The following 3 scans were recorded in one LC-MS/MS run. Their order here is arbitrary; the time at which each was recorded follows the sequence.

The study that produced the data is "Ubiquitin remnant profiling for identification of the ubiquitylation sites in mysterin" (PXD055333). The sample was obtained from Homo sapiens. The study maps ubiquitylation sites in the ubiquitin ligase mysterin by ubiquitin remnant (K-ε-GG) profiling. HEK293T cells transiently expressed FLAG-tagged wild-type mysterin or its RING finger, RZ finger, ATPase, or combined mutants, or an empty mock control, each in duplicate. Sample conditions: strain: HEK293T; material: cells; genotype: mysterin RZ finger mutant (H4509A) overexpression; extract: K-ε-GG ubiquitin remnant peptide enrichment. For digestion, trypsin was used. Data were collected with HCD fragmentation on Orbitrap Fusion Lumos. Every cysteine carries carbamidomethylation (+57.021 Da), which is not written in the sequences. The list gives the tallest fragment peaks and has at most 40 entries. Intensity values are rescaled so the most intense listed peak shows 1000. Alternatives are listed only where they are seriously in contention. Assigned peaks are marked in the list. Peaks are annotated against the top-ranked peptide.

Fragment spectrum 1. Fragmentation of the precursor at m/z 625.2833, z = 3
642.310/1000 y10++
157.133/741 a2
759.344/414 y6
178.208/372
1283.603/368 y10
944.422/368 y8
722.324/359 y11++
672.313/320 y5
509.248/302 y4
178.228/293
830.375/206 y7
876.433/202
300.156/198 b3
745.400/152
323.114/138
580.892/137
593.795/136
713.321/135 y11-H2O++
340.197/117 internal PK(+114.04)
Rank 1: AIDMCPK(+114.04)NASYYGNR [very high]
RT: 51.8 min

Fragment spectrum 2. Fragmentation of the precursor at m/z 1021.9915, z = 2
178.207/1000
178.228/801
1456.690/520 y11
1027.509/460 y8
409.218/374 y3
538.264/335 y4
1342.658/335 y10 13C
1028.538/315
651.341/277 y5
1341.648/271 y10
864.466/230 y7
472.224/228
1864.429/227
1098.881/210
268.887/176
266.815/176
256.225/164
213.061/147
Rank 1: VMNK(+114.04)DQWYNVLEFSR [very high]
RT: 79.0 min

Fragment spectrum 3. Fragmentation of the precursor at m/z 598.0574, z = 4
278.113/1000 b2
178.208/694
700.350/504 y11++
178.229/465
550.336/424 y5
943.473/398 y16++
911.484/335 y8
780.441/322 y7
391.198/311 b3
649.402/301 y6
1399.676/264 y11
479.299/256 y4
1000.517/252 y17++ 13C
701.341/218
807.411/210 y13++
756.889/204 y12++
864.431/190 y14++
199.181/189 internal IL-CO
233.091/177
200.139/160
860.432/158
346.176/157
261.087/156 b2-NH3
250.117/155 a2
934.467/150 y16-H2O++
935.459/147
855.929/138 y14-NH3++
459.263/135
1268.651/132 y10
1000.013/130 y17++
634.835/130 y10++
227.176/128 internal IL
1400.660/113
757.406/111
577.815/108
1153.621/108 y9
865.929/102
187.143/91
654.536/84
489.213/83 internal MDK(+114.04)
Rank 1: YNILGTNTIMDK(+114.04)MMVAGFKK [very high]
RT: 84.4 min